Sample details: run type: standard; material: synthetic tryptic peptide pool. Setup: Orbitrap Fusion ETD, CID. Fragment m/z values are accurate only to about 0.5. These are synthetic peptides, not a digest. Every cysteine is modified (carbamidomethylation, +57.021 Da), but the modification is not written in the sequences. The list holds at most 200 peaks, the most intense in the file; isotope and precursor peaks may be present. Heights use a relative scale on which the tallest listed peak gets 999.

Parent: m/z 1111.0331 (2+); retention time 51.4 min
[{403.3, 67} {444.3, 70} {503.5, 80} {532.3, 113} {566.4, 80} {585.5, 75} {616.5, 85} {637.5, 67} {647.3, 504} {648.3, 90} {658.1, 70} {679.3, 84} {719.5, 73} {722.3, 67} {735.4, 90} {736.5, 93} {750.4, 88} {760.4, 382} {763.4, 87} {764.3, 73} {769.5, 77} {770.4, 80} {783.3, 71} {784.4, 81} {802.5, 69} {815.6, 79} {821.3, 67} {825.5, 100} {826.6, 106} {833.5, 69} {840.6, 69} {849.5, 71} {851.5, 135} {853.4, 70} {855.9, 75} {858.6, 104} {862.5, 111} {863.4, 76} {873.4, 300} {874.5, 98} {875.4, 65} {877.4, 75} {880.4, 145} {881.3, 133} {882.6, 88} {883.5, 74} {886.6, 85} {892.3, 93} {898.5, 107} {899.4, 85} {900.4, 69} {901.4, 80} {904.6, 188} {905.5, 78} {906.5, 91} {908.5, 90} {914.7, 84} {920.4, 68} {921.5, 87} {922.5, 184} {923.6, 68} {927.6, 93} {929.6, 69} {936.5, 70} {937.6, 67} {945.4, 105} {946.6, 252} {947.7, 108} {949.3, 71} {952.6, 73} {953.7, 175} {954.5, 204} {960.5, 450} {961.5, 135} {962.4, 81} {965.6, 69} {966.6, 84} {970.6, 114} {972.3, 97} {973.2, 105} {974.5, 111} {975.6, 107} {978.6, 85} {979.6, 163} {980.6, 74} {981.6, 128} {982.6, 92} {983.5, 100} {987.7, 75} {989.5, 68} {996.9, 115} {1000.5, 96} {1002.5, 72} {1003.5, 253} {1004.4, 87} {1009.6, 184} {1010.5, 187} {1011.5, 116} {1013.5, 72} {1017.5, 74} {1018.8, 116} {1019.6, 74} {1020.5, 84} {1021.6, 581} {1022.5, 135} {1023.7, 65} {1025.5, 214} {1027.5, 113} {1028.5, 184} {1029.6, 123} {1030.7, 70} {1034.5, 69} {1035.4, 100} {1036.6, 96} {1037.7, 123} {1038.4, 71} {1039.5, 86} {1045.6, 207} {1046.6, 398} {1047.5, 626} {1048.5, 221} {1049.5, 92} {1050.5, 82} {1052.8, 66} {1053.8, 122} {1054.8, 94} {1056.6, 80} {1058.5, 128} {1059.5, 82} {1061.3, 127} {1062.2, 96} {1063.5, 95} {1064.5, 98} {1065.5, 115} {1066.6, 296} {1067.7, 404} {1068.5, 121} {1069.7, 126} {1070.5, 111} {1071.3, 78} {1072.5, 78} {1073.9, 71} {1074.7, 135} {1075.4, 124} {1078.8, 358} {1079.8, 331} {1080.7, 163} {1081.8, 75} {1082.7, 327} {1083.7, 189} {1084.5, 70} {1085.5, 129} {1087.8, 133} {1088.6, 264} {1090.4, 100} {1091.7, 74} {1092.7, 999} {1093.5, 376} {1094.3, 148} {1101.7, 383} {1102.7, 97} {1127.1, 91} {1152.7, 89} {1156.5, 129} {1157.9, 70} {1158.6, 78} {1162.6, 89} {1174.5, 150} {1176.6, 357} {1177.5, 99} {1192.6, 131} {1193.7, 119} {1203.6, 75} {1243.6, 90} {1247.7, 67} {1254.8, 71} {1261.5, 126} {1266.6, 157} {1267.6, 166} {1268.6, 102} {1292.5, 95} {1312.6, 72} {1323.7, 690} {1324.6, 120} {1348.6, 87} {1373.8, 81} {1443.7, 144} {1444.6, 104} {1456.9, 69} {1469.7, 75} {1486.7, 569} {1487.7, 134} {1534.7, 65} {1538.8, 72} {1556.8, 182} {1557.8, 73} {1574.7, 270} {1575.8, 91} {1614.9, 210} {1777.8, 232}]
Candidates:
1. ALSTAYQYFESSLIDEDLR	very strong
Elemental formula: C99H149N23O35; Theoretical neutral mass: 2220.0586 Da; Share of listed intensity explained: 29%; Bonds covered: 12 of 18; Stretches of unproven order: A1-A5, D17-R19
Identified fragments: 403.3 = y3, 444.3 = b5, 532.3 = y4, 647.3 = y5, 648.3 = y5 iso1, 735.4 = b7, 760.4 = y6, 873.4 = y7, 874.5 = y7 iso1, 880.4 = b8-H2O, 898.5 = b8, 960.5 = y8, 961.5 = y8 iso1, 1017.5 = a9, 1027.5 = b9-H2O, 1028.5 = b9-NH3, 1029.6 = b9-NH3 iso1, 1045.6 = b9, 1047.5 = y9, 1048.5 = y9 iso1, 1101.7 = precursor-H2O++, 1158.6 = y10-H2O, 1174.5 = b10, 1176.6 = y10, 1177.5 = y10 iso1, 1261.5 = b11, 1323.7 = y11, 1324.6 = y11 iso1, 1348.6 = b12, 1443.7 = b13-H2O, 1469.7 = y12-NH3, 1486.7 = y12, 1487.7 = y12 iso1, 1574.7 = b14, 1575.8 = b14 iso1, 1614.9 = y13, 1777.8 = y14